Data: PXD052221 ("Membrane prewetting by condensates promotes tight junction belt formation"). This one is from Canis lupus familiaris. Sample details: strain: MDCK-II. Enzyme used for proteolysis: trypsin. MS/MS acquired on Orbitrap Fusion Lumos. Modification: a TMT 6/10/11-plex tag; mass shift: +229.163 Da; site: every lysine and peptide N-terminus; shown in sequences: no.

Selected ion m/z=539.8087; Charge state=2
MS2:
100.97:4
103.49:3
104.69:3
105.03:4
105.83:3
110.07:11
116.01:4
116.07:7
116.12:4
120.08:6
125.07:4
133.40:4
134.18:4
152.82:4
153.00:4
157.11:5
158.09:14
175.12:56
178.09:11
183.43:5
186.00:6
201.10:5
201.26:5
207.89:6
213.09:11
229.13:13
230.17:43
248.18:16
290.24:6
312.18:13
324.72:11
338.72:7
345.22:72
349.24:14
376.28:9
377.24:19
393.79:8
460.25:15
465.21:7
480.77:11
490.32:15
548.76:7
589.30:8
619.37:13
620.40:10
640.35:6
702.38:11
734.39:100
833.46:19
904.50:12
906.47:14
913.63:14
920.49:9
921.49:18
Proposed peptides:
1. FLEDVAR	0.99
PTMs: only the fixed ones
Calculated monoisotopic mass: 1077.6021 Da
Mass error: +0.6 ppm
Cleavages seen: 6 of 6
Observed mass: 1077.603 Da
Residues the ladder does not order: none
Peak assignments:
b4 734.39
y3 345.22
y1 175.12
tag ion 230.17
b1 377.24
b5 833.46
b2 490.32
y4 460.25
a1 349.24
y1-NH3 158.09
b3 619.37
y2-NH3 229.13
b6 904.50
y6 702.38
y5 589.30
immonium F 120.08
y1-H2O 157.11